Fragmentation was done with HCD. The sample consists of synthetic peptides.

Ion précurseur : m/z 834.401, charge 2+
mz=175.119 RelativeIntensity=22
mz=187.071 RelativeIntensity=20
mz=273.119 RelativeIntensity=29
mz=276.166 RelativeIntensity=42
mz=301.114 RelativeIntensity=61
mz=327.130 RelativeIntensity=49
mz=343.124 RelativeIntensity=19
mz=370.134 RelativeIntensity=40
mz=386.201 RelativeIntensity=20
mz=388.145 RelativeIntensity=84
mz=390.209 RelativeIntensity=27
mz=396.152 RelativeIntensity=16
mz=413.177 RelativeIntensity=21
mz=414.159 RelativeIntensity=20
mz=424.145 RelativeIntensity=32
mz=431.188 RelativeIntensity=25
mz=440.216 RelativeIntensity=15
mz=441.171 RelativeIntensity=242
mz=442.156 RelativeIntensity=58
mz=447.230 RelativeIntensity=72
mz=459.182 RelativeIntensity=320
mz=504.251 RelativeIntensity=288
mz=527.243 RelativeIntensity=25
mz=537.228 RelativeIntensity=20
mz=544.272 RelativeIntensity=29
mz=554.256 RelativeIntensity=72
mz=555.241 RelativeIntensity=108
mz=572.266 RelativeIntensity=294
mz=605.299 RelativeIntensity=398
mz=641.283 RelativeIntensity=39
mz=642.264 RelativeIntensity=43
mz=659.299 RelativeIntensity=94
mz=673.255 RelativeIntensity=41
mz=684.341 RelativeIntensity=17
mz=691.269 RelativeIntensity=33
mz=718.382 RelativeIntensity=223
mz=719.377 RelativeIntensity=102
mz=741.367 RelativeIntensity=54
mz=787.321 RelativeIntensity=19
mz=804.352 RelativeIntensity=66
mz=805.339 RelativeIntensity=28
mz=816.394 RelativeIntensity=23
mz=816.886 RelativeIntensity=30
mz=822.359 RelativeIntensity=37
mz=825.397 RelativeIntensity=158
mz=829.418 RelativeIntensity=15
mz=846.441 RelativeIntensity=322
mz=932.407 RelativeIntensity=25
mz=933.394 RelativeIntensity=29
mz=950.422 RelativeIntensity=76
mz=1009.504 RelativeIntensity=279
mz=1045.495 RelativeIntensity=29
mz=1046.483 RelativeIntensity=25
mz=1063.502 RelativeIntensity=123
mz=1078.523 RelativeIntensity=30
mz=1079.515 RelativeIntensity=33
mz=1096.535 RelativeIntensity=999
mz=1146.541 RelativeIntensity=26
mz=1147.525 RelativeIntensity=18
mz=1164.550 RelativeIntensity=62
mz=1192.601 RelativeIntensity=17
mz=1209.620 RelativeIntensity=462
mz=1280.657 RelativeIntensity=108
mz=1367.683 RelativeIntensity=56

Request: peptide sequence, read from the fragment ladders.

The precursor sits at m/z 834.401 with charge 2+, so the neutral mass is 1666.787 Da.

From the C-terminus, the y series, with water plus one proton (19.018) as its origin:
y1 175.119: +156.101 = R
y2 276.166: +101.047 = T
y3 390.209: +114.043 = N
y4 447.230: +57.021 = G
y5 504.251: +57.021 = G
y6 605.299: +101.048 = T
y7 718.382: +113.083 = L/I
y8 846.441: +128.059 = Q
y9 1009.504: +163.063 = Y
y10 1096.535: +87.031 = S
y11 1209.620: +113.085 = L/I
y12 1280.657: +71.037 = A
y13 1367.683: +87.026 = S
Interval from the last y ion to the full peptide (MH+): 300.11 = possibly H + Y, or N + W

In the b series, reading runs from the N-terminus and begins at a proton (1.007):
b ion 187.071: +186.064 = possibly W, or A + D, or E + G
b ion 301.114: +114.043 = N
b ion 388.145: +87.031 = S
b ion 459.182: +71.037 = A
b ion 572.266: +113.084 = L/I
b ion 659.299: +87.033 = S
b ion 822.359: +163.060 = Y
b ion 950.422: +128.063 = Q
b ion 1063.502: +113.080 = L/I
b ion 1164.550: +101.048 = T

Together the steps give [gap 186.064]NSALSYQLTGGNTR, with each open stretch written as its mass. Each L may be isoleucine.

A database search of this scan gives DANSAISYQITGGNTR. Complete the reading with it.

The gap of 186.064 is DA, calculated 186.064.
Whole peptide: calculated 1666.791 Da, measured 1666.787.

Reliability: very strong, 99%
Identified fragments:
y10+	1096.54
y11+	1209.62
y6+	605.30
y8+	846.44
b5+	459.18
b6+	572.27
y5+	504.25
y9+	1009.50
b5-H2O+	441.17
y7+	718.38
precursor-H2O++	825.40
b10+	1063.50
b6-NH3+	555.24
y12+	1280.66
b7+	659.30
b4+	388.15
b9+	950.42
y4+	447.23
b6-H2O+	554.26
b8-H2O+	804.35
b11+	1164.55
b3+	301.11
b5-NH3+	442.16
y13+	1367.68
y14++	741.37
y2+	276.17
b4-H2O+	370.13
b7-H2O+	641.28
b8+	822.36
y10-NH3+	1079.52
y10-H2O+	1078.52
a6+	544.27
a3+	273.12
b10-H2O+	1045.50
b9-NH3+	933.39
b8-NH3+	805.34
y3+	390.21
b11-H2O+	1146.54
b9-H2O+	932.41
a5+	431.19
b10-NH3+	1046.48
y1+	175.12
int(NSAI)	386.20
b2+	187.07
b11-NH3+	1147.53
y11-NH3+	1192.60
y13++	684.34
y8-NH3+	829.42